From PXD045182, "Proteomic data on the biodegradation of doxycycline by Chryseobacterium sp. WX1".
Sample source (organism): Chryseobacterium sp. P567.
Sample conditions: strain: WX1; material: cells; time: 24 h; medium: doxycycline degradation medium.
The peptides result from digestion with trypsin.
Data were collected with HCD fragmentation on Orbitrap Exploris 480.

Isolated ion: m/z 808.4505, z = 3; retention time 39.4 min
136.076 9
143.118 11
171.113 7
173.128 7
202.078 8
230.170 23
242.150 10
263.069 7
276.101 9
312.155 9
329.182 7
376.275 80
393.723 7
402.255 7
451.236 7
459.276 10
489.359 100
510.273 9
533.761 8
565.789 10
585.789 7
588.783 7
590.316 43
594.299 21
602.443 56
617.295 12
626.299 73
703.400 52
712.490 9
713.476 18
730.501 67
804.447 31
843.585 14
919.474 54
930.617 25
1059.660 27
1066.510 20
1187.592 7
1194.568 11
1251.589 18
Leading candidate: (+229.16)-TAGMLTDM(+15.99)QGIESIQIIK(+229.16)
Confidence in the match: very strong
Bonds covered: 16 of 17
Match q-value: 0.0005
Fragment annotation: 143.118 [internal-GI-CO]; 171.113 [internal-GI]; 230.170 [intact tag]; 242.150 [internal-IQ]; 263.069 [internal-DM(+15.99)]; 276.101 [internal-M(+15.99)Q]; 329.182 [internal-SIQ]; 376.275 [y1]; 402.255 [b2]; 459.276 [b3]; 489.359 [y2]; 590.316 [b4]; 602.443 [y3]; 703.400 [b5]; 712.490 [y4-H2O]; 713.476 [y4-NH3]; 730.501 [y4]; 804.447 [b6]; 843.585 [y5]; 919.474 [b7]; 930.617 [y6]; 1059.660 [y7]; 1066.510 [b8]; 1187.592 [b10-CH4SO]; 1194.568 [b9]; 1251.589 [b10]